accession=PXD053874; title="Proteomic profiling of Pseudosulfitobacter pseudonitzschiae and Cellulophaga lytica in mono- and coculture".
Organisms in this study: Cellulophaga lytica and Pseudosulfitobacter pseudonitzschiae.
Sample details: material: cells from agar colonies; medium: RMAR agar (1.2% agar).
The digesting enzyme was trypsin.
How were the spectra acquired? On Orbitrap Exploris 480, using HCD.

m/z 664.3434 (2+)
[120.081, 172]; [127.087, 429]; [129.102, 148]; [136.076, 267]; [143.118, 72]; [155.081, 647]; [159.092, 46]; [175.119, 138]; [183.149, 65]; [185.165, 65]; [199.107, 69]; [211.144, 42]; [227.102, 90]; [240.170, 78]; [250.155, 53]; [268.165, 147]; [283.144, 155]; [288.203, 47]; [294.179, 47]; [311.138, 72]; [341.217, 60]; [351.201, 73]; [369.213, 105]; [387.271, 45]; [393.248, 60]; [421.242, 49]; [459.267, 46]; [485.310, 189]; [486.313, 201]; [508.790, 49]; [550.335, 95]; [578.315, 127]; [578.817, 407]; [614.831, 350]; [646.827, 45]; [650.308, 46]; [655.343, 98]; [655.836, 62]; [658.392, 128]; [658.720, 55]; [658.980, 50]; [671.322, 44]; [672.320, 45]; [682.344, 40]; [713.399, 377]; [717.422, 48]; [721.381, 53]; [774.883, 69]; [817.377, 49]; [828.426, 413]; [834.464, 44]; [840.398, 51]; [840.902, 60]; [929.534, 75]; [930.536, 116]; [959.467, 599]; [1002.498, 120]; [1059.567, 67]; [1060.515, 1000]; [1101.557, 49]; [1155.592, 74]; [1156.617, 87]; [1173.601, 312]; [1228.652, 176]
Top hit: GPLTMDYYVLR
Estimated confidence: 99%
Other candidates: none in contention
Modifications: none
Precursor error: +6.0 ppm
Cleavages seen: 9 of 10
Species: Cellulophaga lytica
Identified fragments:
mz,ion
175.119,y1
288.203,y2
387.271,y3
550.335,y4
713.399,y5
828.426,y6
959.467,y7
1060.515,y8
1173.601,y9
155.081,b2
268.165,b3
369.213,b4
1155.592,y9-H2O
250.155,b3-H2O
351.201,b4-H2O
127.087,a2
240.170,a3
341.217,a4
183.149,int(PL-CO)
211.144,int(PL)
136.076,Y immonium